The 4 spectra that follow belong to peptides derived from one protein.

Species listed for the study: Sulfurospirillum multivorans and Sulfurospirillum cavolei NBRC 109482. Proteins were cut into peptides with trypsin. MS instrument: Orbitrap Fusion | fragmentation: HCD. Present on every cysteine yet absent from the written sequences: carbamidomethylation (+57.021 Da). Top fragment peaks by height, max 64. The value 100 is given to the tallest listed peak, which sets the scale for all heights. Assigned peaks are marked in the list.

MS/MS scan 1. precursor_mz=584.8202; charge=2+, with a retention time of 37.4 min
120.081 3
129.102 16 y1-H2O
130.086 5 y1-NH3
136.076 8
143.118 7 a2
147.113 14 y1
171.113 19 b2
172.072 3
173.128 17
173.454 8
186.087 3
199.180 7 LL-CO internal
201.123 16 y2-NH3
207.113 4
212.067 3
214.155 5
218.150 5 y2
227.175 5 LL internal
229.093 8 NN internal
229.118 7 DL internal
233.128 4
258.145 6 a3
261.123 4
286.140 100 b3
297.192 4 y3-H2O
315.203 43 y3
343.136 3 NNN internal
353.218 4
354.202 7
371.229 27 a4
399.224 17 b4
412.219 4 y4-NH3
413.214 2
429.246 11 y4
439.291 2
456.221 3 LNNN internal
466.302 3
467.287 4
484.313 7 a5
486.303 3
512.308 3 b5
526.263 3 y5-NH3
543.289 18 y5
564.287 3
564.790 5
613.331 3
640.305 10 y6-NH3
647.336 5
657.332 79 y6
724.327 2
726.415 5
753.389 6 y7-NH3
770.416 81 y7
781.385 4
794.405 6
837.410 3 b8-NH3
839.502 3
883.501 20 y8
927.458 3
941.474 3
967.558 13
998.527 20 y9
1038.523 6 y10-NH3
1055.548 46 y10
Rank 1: LGDLLNNNPAK 99%

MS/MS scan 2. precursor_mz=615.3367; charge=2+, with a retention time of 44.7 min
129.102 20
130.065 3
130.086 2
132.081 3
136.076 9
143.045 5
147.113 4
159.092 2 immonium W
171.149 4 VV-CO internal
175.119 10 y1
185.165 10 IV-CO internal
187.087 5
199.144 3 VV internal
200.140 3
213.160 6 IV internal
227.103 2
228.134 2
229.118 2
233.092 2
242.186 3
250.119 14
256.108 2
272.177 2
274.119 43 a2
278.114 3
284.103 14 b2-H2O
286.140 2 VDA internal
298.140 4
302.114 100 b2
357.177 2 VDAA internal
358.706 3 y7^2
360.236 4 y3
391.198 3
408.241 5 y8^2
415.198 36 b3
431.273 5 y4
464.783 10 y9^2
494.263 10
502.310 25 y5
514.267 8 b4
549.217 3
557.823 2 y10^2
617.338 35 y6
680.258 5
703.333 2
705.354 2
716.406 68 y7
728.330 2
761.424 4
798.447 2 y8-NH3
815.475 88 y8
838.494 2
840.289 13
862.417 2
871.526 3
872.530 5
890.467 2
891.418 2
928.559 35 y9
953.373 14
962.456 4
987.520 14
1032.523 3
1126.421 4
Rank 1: DWIVVDAAGKR 99%

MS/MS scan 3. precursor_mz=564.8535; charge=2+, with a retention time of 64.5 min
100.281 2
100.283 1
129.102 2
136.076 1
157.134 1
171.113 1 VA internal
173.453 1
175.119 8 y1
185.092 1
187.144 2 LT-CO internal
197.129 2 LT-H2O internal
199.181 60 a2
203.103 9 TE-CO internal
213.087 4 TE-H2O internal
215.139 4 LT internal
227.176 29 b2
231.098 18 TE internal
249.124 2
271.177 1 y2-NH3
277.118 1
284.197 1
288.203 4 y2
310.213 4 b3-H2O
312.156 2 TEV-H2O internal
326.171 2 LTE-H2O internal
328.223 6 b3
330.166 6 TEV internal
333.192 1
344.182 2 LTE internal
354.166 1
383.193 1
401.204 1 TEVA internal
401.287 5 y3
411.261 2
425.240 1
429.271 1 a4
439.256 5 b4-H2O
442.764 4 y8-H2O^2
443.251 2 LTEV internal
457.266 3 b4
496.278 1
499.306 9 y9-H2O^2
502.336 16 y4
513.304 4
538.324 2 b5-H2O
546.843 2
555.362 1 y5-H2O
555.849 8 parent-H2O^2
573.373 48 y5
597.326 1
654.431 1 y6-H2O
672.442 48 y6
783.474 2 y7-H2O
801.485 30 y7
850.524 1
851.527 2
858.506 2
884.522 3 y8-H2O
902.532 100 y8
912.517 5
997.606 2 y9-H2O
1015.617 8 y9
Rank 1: LLTEVATLLR 99%

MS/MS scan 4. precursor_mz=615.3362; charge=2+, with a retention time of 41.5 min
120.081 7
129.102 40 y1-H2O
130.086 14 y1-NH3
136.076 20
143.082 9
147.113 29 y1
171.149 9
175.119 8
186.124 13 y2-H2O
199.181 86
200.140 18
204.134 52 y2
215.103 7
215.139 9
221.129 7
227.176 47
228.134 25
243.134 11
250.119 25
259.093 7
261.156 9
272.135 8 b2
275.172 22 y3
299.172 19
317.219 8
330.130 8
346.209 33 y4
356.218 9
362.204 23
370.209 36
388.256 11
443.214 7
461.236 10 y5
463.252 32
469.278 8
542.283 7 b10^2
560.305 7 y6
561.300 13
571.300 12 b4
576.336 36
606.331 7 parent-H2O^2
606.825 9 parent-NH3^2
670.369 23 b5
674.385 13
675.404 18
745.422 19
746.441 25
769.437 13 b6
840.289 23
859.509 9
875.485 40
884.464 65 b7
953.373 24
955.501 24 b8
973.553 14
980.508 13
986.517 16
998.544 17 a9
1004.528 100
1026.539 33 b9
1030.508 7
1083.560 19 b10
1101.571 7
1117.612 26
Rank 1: RDWIVVDAAGK 99%
Likely co-fragmented peptide: ILEEAVLTTNK (2+, m/z 615.85): b2 227.176, y2 261.156, b3 356.218, y3 362.204, y4 463.252, y5 576.336, y6 675.404, y7 746.441, y8 875.485, y9 1004.528, y10 1117.612

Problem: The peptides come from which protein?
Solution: Large ribosomal subunit protein uL13 (rplM, A0AA86E3J1, Sulfurospirillum multivorans).

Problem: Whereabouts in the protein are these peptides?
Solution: RDWIVVDAAGK (14-24), DWIVVDAAGKR (15-25), LLTEVATLLR (29-38), LGDLLNNNPAK (90-100).

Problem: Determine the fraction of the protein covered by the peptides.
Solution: 33/142 residues (23%).